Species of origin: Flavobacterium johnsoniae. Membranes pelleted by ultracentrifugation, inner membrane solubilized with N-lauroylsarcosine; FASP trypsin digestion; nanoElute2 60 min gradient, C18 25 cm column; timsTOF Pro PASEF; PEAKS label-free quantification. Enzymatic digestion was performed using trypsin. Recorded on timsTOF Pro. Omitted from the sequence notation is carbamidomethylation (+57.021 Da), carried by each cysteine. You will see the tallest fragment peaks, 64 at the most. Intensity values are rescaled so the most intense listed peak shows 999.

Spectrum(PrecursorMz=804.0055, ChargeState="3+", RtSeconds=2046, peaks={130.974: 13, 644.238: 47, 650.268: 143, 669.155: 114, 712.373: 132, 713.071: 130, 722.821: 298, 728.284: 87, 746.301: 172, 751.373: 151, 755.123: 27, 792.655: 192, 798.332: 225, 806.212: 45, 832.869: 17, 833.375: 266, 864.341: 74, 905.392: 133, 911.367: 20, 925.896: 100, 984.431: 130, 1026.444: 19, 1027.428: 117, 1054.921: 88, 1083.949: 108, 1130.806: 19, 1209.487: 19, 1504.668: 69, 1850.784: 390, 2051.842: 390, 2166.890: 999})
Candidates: {"GWDSNWYGGN(-nh3)DYGDKLAEDHK": "35%"}
Measured neutral mass: 2408.995 Da
Annotated peaks:
- y6, 712.373
- y13^2, 722.821
- b6-H2O, 728.284
- b6, 746.301
- p-NH3^3, 798.332
- y15^2, 832.869
- y16^2, 925.896
- y18^2, 1026.444
- b19-H2O^2, 1054.921
- y19^2, 1083.949
- y16, 1850.784
- y18, 2051.842
- y19, 2166.890